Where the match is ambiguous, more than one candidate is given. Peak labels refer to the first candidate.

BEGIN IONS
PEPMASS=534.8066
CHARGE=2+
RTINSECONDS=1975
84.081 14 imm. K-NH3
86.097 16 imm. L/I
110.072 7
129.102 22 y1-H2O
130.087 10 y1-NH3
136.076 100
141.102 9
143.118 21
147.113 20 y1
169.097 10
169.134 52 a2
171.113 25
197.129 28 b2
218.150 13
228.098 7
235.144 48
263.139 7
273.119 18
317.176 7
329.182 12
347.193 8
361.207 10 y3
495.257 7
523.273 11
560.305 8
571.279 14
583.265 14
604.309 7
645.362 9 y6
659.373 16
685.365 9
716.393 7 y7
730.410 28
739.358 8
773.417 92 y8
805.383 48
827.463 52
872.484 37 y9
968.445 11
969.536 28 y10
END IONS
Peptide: VPVGAGNIVDK
Confidence in the match: high
Modifications: none; Precursor error: +1.1 ppm; Bond coverage: 7 of 10; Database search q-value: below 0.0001; Protein match: IMP dehydrogenase (FUT82_03890, A0A0B7H1R5); Residues the ladder does not order: G6-I8, V9-D10
Likely interfering peptide: VYSNAWEAK (2+), giving 218.150 -> y2 | 263.139 -> b2 | 347.193 -> y3 | 604.309 -> y5 | 805.383 -> y7 | 968.445 -> y8

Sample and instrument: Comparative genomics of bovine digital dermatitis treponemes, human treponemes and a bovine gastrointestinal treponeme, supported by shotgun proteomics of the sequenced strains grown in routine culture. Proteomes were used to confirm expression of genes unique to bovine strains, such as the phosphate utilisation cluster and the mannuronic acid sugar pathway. Sample details: organism: Treponema phagedenis; material: cell pellet. Proteolysis: trypsin. The data come from Q Exactive.